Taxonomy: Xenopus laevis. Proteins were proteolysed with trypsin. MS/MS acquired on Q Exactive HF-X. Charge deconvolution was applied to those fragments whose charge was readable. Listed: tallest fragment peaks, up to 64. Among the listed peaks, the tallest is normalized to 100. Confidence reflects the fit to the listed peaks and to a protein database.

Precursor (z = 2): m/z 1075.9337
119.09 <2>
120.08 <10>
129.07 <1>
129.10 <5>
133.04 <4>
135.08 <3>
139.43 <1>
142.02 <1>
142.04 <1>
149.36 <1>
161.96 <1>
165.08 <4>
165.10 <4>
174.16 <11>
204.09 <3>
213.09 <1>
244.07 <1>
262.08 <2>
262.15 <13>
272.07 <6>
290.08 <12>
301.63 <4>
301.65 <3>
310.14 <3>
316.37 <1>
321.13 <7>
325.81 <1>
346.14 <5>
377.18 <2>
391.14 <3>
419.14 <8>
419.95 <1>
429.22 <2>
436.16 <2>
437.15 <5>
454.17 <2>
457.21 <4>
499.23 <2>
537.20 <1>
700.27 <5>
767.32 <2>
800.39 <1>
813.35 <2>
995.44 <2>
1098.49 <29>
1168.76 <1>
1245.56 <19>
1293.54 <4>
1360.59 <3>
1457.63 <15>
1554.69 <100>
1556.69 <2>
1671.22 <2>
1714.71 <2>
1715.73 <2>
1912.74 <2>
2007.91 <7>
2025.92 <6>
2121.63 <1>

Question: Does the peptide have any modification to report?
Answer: Yes, namely carbamidomethylation on C2, carbamidomethylation on C4 and carbamidomethylation on C14.

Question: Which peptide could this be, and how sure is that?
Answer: EC(cam)FC(cam)PPDFPSTIYC(cam)DSR
Probability: 0.99
Alternatives: none in contention

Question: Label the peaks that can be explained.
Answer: imm. F at 120.08, imm. C(cam) at 133.04, int. PD at 213.09, a2 at 262.08, y2 at 262.15, b2-H2O at 272.07, b2 at 290.08, int. PPD at 310.14, y3 at 377.18, b3-H2O at 419.14, b3 at 437.15, int. PPDF at 457.21, y4 at 537.20, y5 at 700.27, y6 at 813.35, y9 at 1098.49, y10 at 1245.56, y11 at 1360.59, y12 at 1457.63, y13 at 1554.69, y14 at 1714.71

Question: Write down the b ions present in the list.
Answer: b2 and b3.

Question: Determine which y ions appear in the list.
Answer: y2, y3, y4, y5, y6, y9, y10, y11, y12, y13 and y14.

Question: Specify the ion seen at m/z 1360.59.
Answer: The identity of the m/z 1360.59 peak is y11: the last 11 residues (DFPSTIYCDSR), charge 1+.